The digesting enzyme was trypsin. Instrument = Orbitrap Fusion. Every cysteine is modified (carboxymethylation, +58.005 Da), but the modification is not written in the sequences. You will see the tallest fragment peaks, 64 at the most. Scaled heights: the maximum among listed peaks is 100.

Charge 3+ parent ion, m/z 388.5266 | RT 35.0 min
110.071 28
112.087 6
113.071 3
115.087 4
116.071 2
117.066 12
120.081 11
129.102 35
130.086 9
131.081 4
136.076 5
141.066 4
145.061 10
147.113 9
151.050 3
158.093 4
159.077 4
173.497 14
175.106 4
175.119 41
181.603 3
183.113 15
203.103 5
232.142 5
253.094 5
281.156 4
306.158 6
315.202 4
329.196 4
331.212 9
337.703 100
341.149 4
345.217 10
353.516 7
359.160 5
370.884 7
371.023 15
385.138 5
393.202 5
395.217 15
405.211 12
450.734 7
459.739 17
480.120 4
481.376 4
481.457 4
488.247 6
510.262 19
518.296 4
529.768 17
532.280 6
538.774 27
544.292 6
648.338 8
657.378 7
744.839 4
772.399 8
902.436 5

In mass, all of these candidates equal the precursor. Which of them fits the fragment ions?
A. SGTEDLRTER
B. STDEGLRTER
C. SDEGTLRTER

The peptide is SGTEDLRTER (A).

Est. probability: 99%
Peak annotations:
| m/z | ion |
|---|---|
| 112.087 | Imm-R-NH3 |
| 117.066 | a(2) |
| 131.081 | GT-CO internal |
| 141.066 | GT-H2O internal |
| 145.061 | b(2) |
| 158.093 | y(1)-NH3 |
| 159.077 | GT internal |
| 175.119 | y(1) |
| 281.156 | y(4)^2+ |
| 337.703 | y(5)^2+ |
| 395.217 | y(6)^2+ |
| 405.211 | y(3) |
| 450.734 | y(7)-H2O^2+ |
| 459.739 | y(7)^2+ |
| 510.262 | y(8)^2+ |
| 529.768 | y(9)-H2O^2+ |
| 538.774 | y(9)^2+ |
| 544.292 | y(4)-NH3 |
| 657.378 | y(5)-NH3 |
| 772.399 | y(6)-NH3 |